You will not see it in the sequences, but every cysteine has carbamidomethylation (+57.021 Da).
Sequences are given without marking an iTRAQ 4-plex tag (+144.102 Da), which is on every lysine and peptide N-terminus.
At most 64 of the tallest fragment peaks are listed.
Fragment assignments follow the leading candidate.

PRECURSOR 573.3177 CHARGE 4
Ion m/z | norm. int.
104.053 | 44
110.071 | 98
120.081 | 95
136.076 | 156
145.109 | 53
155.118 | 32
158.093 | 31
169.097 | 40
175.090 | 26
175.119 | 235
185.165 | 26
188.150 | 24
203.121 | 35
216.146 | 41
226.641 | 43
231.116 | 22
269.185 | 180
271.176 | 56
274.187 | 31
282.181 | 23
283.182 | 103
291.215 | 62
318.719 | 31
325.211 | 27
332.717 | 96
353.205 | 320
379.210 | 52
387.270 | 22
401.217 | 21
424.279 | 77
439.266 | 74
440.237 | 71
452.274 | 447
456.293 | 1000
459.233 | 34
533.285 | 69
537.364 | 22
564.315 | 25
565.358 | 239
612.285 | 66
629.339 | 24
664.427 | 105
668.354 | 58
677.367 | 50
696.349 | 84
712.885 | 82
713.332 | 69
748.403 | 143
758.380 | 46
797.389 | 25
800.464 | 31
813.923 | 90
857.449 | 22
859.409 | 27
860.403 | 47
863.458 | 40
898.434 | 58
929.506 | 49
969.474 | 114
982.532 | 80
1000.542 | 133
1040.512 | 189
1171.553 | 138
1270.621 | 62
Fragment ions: imm(M) at 104.05, imm(H) at 110.07, intact tag at 145.11, y1-NH3 at 158.09, int(PA) at 169.10, y1 at 175.12, a1 at 188.15, int(VM-CO) at 203.12, b1 at 216.15, b3 2+ at 226.64, int(VM) at 231.12, y2-NH3 at 271.18, int(PAL) at 282.18, b4 2+ at 283.18, a2 at 325.21, b5 2+ at 332.72, b2 at 353.21, a3 at 424.28, y4-NH3 at 439.27, b3 at 452.27, y4 at 456.29, a4 at 537.36, b4 at 565.36, b5 at 664.43, b18 3+ at 668.35, y12 2+ at 677.37, y13 2+ at 712.89, y14 2+ at 748.40, y15 2+ at 813.92, y16 2+ at 863.46, y9 at 982.53
Possible sequences:
#1 AHVIVMAATNRPNSIDPALR (confident)
PTMs: only the fixed ones; Bond coverage: 12 of 19; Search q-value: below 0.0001; Protein: Transitional endoplasmic reticulum ATPase (Vcp, Q01853); Position in protein: 339-358; Precursor neutral mass: 2289.242 Da

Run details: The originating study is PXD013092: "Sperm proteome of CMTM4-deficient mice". Sample from Mus musculus. Sample conditions: material: sperm; itraq mix: Cmtm4 knockout and wild type. Proteins were cut into peptides with trypsin. MS/MS acquired on Q Exactive.